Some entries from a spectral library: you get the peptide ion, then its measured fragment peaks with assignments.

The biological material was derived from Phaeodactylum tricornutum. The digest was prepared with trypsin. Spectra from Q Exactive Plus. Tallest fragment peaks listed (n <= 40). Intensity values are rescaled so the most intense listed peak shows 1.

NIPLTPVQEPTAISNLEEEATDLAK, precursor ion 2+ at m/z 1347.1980
peak 312.191 / 1.00 = int. PLT
peak 1702.849 / 0.99 = y(16) iso1
peak 2156.080 / 0.66
peak 1701.851 / 0.51 = y(16)
peak 454.229 / 0.42 = int. PVQE
peak 211.144 / 0.42
peak 325.186 / 0.41 = b(3)
peak 200.139 / 0.34 = a(2)
peak 1320.635 / 0.32 = y(12) iso1
peak 1319.626 / 0.32 = y(12)
peak 294.181 / 0.31 = int. PLT-H2O
peak 1078.544 / 0.30
peak 1234.136 / 0.29
peak 1831.886 / 0.25 = y(17) iso1
peak 765.413 / 0.19
peak 228.134 / 0.19 = b(2)
peak 426.232 / 0.17 = int. TPVQ
peak 2155.117 / 0.16
peak 618.351 / 0.16 = y(6)
peak 1433.730 / 0.15
peak 747.391 / 0.15 = y(7)
peak 1942.945 / 0.14
peak 2158.030 / 0.14
peak 508.312 / 0.13 = int. PLTPV
peak 1432.707 / 0.13 = y(13)
peak 1830.886 / 0.13 = y(17)
peak 539.317 / 0.13 = b(5)
peak 547.309 / 0.13 = y(5)
peak 1225.141 / 0.12
peak 258.108 / 0.12
peak 555.275 / 0.12
peak 1005.475 / 0.11 = y(9)
peak 1504.752 / 0.10
peak 876.427 / 0.10 = y(8)
peak 1813.881 / 0.10 = y(17)-NH3
peak 1129.070 / 0.10
peak 636.367 / 0.10 = b(6)
peak 331.233 / 0.10 = y(3)
peak 1959.963 / 0.09
peak 1684.829 / 0.09 = y(16)-NH3
Confidence in the match: confident

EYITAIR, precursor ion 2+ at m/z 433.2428
peak 86.097 / 1.00 = L/I immonium
peak 460.286 / 0.33 = y(4)
peak 265.117 / 0.18 = a(2)
peak 136.075 / 0.17 = Y immonium
peak 175.118 / 0.17 = y(1)
peak 573.369 / 0.14 = y(5)
peak 157.133 / 0.14 = int. AI-CO
peak 247.107 / 0.14
peak 359.239 / 0.12 = y(3)
peak 70.066 / 0.12
peak 72.081 / 0.10
peak 129.102 / 0.09
peak 120.081 / 0.07
peak 98.984 / 0.06
peak 84.081 / 0.06
peak 288.202 / 0.06 = y(2)
peak 84.045 / 0.05 = E-H2O immonium
peak 102.055 / 0.05 = a(1)
peak 147.112 / 0.05
peak 271.175 / 0.04 = y(2)-NH3
peak 350.133 / 0.04
peak 293.112 / 0.04 = b(2)
peak 199.180 / 0.04
peak 185.128 / 0.03 = int. AI
peak 215.138 / 0.03 = int. IT
peak 680.358 / 0.03
peak 200.138 / 0.03
peak 218.149 / 0.03
peak 158.092 / 0.03 = y(1)-NH3
peak 275.102 / 0.03 = b(2)-H2O
peak 69.070 / 0.03
peak 74.061 / 0.02 = T immonium
peak 187.144 / 0.02 = int. IT-CO
peak 110.071 / 0.02
peak 249.159 / 0.02
peak 130.086 / 0.02
peak 87.056 / 0.02
peak 115.086 / 0.02
peak 202.085 / 0.02
peak 88.040 / 0.02
Confidence in the match: confident

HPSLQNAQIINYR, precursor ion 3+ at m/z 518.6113
peak 127.086 / 1.00
peak 565.308 / 0.61 = y(4)
peak 750.361 / 0.61
peak 129.102 / 0.60
peak 159.091 / 0.48
peak 136.075 / 0.47 = Y immonium
peak 175.118 / 0.46 = y(1)
peak 678.395 / 0.43 = y(5)
peak 120.081 / 0.42
peak 258.160 / 0.41
peak 235.119 / 0.40 = b(2)
peak 187.086 / 0.38
peak 749.361 / 0.37
peak 299.061 / 0.34
peak 563.291 / 0.31 = b(5)
peak 522.232 / 0.30
peak 307.142 / 0.30
peak 110.071 / 0.29 = H immonium
peak 286.155 / 0.29
peak 806.451 / 0.29 = y(6)
peak 677.334 / 0.28 = b(6)
peak 452.220 / 0.27 = y(3)
peak 132.081 / 0.24
peak 147.112 / 0.23
peak 421.185 / 0.20
peak 272.172 / 0.19
peak 636.318 / 0.19
peak 170.060 / 0.19
peak 665.361 / 0.18
peak 496.269 / 0.17 = y(8)²⁺
peak 130.086 / 0.17
peak 130.065 / 0.17
peak 683.855 / 0.17
peak 936.441 / 0.16
peak 228.134 / 0.15
peak 158.092 / 0.15 = y(1)-NH3
peak 201.123 / 0.15
peak 789.424 / 0.14 = y(6)-NH3
peak 627.315 / 0.14
peak 732.336 / 0.14
Confidence in the match: confident